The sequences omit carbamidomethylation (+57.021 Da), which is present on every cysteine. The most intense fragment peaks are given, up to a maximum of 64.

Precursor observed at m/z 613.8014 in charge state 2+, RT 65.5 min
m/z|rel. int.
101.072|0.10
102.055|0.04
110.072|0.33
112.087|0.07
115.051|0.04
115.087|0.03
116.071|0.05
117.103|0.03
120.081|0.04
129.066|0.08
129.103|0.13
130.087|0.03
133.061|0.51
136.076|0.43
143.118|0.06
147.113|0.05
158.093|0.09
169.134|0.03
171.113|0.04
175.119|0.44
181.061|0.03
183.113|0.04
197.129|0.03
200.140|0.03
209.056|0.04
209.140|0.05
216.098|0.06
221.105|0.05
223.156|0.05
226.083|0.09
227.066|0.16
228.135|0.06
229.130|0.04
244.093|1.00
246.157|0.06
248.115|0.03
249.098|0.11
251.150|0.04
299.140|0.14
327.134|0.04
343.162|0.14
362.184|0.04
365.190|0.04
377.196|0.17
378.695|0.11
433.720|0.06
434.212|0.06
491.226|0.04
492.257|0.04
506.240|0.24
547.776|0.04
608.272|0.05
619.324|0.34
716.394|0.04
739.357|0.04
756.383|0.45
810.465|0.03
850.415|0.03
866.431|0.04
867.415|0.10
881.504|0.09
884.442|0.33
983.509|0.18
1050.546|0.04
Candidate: DQVQHLEMAR [0.99]
Elemental formula: C50H83N17O17S
Calculated monoisotopic mass: 1225.5874 Da
Share of listed intensity explained: 67%
Cleavages seen: 8 of 9
Species: Bordetella bronchiseptica
Observed mass: 1225.588 Da
Residues whose order the peaks leave open: D1-Q2
Ion assignments:
y1 +R	175.119
y2 +A	246.157
y3 +M	377.196
y4 +E	506.240
y5 +L	619.324
y6 +H	756.383
y6 2+	378.695
y7 +Q	884.442
y8 +V	983.509
y8 2+	492.257
b2 +DQ	244.093
b3 +V	343.162
b8 2+	491.226
y1-NH3	158.093
y2-NH3	229.130
y6-NH3	739.357
y7-H2O	866.431
y7-NH3	867.415
y7-H2O 2+	433.720
y7-NH3 2+	434.212
y9-NH3 2+	547.776
b2-H2O	226.083
b2-NH3	227.066
a2	216.098
int(QV-CO)	200.140
int(HL-CO)	223.156
int(QV)	228.135
int(HL)	251.150
imm Q	101.072
imm E	102.055
imm H	110.072
imm R-NH3	112.087

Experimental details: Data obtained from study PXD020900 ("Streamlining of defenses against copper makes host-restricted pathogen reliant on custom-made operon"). Origin (species): Bordetella bronchiseptica. Experimental condition: material: cells; medium: Stainer-Scholte medium. Enzyme: trypsin. Instrument used: Q Exactive.